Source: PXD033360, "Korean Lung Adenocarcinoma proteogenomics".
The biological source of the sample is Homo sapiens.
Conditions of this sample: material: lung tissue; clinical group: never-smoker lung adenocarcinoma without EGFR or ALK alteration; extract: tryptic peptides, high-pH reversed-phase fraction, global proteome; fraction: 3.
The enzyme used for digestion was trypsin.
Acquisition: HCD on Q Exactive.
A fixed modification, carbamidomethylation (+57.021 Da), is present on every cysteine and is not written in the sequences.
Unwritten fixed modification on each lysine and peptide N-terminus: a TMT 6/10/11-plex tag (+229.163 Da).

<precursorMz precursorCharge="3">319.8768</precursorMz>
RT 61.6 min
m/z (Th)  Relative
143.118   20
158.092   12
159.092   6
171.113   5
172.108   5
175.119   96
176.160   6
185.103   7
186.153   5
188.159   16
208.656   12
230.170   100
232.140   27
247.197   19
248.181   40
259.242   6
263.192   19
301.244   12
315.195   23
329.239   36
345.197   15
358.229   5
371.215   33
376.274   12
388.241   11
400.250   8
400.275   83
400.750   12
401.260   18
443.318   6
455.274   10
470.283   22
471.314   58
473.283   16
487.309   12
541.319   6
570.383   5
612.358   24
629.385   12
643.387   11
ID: VAAVGRR - near certain
Modified residues: only the fixed ones | Formula: C38[13C]4H77N14[15N]O10 | Monoisotopic mass: 956.6082 Da | Error: +0.3 ppm | Intensity explained: 68% | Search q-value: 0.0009 | From protein: Long-chain fatty acid transport protein 2 (SLC27A2, O14975) | Protein positions: 36-42 | Taxon: Homo sapiens | Neutral mass: 956.609 Da | Order taken from the database: G5-R6
Explained peaks: int AV-CO = 143.118 | y_1-NH3 = 158.092 | int AV = 171.113 | y_1 = 175.119 | tag ion = 230.170 | a_1 = 301.244 | y_6++ = 315.195 | b_1 = 329.239 | y_3-NH3 = 371.215 | y_3 = 388.241 | b_2 = 400.275 | a_3 = 443.318 | y_4-NH3 = 470.283 | b_3 = 471.314 | y_4 = 487.309 | y_5-NH3 = 541.319 | b_4 = 570.383 | y_6-NH3 = 612.358 | y_6 = 629.385